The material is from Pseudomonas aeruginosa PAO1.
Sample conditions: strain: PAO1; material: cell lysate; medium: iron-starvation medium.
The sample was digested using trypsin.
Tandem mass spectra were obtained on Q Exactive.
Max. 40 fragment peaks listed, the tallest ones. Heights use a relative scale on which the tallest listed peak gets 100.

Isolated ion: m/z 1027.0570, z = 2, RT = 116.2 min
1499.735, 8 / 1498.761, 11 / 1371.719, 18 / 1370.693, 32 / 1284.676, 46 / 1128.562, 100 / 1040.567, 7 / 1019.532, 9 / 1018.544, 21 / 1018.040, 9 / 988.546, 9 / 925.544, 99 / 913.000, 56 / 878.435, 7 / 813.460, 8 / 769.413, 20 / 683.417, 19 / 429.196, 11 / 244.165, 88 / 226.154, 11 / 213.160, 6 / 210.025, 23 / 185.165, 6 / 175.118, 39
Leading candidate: VEAEIARPFDLEQGPLLR - 90%
Modifications: none
Elemental formula: C92H149N25O28
Calculated monoisotopic mass: 2052.1004 Da
Cleavages seen: 8 of 17
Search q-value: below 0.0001
Taxon: Pseudomonas aeruginosa
Neutral mass: 2052.099 Da
Residues the ladder does not order: V1-E2, A3-E4, I5-R7, P8-F9, L11-E12, G14-L17
Ions assigned: 175.118 y1; 683.417 y6; 925.544 y8; 1040.567 y9; 1284.676 y11; 913.000 y16 2+; 429.196 b4; 769.413 b7; 1128.562 b10; 1370.693 b12; 1498.761 b13; 1018.040 precursor-H2O 2+; 1018.544 precursor-NH3 2+